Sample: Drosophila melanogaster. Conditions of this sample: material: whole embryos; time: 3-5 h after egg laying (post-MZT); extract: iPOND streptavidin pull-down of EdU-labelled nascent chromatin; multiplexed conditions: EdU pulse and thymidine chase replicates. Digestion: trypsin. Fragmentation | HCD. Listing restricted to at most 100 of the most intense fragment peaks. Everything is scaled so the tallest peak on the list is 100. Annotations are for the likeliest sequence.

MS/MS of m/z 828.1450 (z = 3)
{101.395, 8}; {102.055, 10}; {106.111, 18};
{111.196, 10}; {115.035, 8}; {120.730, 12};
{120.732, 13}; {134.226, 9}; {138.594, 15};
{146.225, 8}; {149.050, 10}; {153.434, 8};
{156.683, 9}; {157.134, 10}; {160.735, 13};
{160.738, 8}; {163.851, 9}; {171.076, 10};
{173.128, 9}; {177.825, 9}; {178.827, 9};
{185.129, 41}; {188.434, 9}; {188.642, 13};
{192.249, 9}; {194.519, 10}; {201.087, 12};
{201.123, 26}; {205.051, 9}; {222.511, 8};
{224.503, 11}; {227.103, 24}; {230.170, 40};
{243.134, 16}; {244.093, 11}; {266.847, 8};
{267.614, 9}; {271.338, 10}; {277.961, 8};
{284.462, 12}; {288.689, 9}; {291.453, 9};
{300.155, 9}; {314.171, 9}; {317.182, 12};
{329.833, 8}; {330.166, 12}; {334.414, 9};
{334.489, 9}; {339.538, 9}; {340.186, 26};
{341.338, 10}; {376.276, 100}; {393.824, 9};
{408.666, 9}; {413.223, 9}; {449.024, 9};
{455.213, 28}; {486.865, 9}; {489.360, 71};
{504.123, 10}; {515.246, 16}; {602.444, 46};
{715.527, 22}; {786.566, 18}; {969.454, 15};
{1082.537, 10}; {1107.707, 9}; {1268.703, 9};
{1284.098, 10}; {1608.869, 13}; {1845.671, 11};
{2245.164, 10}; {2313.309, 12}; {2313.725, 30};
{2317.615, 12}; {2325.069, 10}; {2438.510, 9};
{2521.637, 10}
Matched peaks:
376.276 y1
489.360 y2
602.444 y3
185.129 b2
230.170 intact tag
455.213 internal PELD
340.186 internal PEL
715.527 y4
786.566 y5
515.246 b5
969.454 b9
188.642 y1(2+)
330.166 internal DLT
102.055 E immonium
157.134 a2
1082.537 b10
300.155 b3
314.171 internal LEA
Assignment: LADQSPELDLTSLEALAILLK[TMT6plex] [0.99]
Modifications: a TMT 6/10/11-plex tag on K21; Chemical formula: C109[13C]4H193N24[15N]O36; Calculated mass: 2481.4145 Da; Mass error: -0.5 ppm; Explained intensity: 43%; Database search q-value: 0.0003; Taxon: Drosophila melanogaster; Precursor neutral mass: 2481.413 Da; Residues the ladder does not order: L1-A2, Q4-S5, P6-D9, T11-L16